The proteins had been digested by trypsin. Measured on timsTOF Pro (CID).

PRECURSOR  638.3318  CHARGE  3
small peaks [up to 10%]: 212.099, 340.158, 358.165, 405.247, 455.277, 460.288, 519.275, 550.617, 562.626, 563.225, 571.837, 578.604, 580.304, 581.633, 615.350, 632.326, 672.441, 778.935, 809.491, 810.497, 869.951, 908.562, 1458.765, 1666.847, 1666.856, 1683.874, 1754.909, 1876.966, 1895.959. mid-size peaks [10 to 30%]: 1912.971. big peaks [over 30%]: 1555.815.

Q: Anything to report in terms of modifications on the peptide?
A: No reportable modification.

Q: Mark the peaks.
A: {"1555.82": "y14", "1912.97": "precursor", "1754.91": "y16", "1666.86": "y15-NH3", "1683.87": "y15", "632.33": "precursor-H2O+++", "1458.77": "y13", "340.16": "b4-H2O", "615.35": "y11++", "908.56": "y8", "810.50": "y7 13C", "571.84": "y10++", "809.49": "y7", "672.44": "y6", "212.10": "b3-H2O", "405.25": "y7++", "460.29": "y4", "358.17": "b4", "869.95": "b17++"}

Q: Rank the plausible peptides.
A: GTAQPNDSSFVHLVTALR (confidence 99%)

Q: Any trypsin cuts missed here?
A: Count: 0.

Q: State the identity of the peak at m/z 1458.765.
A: You are looking at y13 at m/z 1458.765, which corresponds to the last 13 residues (NDSSFVHLVTALR), charge 1+.